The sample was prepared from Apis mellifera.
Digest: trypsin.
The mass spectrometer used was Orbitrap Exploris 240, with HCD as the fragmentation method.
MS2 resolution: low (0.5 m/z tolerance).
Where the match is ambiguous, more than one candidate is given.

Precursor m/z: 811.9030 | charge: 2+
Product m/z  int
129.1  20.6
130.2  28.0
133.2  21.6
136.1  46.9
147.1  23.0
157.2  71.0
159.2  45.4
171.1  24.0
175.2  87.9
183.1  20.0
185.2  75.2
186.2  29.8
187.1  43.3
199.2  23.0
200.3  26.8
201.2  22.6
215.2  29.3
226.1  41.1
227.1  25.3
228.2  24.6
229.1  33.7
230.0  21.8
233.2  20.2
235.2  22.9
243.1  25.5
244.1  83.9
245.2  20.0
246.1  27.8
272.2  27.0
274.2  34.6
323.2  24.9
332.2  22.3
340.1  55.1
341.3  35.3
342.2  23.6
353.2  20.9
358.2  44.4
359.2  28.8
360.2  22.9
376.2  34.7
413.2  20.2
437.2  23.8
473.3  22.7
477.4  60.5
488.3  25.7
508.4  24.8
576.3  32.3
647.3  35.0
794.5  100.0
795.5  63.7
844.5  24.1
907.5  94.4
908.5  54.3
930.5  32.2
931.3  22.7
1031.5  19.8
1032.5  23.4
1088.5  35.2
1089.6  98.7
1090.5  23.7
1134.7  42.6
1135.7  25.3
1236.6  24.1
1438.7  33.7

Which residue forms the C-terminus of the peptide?
Arginine, written R.

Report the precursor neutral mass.
1621.791 Da, found by subtracting 1.00728 from the m/z and multiplying the difference by 2.

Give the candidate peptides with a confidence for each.
ENNMNIIFAVTSNR (prob. 99%)

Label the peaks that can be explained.
175.2 is y1, 376.2 is y3, 477.4 is y4, 576.3 is y5, 647.3 is y6, 794.5 is y7, 907.5 is y8, 1134.7 is y10, 244.1 is b2, 358.2 is b3, 157.2 is y1-H2O, 272.2 is y2-NH3, 226.1 is b2-H2O, 340.1 is b3-H2O, 795.5 is y7 M+1, 908.5 is y8 M+1, 1135.7 is y10 M+1

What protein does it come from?
Integrin beta (LOC724950, A0A7M7M1H3), residues 326 to 339.